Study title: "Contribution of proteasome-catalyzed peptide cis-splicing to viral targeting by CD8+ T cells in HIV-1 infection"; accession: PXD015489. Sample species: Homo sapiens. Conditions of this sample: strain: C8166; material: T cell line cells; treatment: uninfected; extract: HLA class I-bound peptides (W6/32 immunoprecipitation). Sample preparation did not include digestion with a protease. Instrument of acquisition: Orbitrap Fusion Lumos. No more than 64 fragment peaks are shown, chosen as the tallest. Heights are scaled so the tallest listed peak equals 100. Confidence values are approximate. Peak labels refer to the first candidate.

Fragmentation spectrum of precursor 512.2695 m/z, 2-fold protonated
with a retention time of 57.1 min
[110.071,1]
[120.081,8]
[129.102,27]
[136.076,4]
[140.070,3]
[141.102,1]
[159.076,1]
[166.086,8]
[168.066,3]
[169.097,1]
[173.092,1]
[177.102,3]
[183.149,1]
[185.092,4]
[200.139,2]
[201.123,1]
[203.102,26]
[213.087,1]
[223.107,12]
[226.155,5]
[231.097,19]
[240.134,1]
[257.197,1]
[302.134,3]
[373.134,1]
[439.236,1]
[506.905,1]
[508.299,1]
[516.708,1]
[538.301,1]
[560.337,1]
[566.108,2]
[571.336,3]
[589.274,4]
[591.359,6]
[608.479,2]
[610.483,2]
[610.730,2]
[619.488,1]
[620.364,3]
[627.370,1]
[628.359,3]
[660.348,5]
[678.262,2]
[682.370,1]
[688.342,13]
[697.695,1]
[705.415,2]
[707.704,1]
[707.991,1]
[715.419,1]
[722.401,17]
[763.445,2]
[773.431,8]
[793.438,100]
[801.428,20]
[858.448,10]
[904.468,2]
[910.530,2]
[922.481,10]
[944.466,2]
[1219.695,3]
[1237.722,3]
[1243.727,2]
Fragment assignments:
mz,ion
120.08,imm F
166.09,y1
203.10,a2
213.09,b2-H2O
223.11,y2
231.10,b2
302.13,b3
589.27,b5
591.36,y5
660.35,a6
688.34,b6
722.40,y6
773.43,a7
793.44,y7
801.43,b7
858.45,b8
904.47,y8-H2O
922.48,y8
Candidates, best first:
* TEAMRVIGF	very high, 99%
Modified residues: none
Monoisotopic mass: 1022.5219 Da
Intensity explained: 71%
Backbone bonds with an ion: 8 of 8
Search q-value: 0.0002
Organism: Homo sapiens
Residues whose order the peaks leave open: none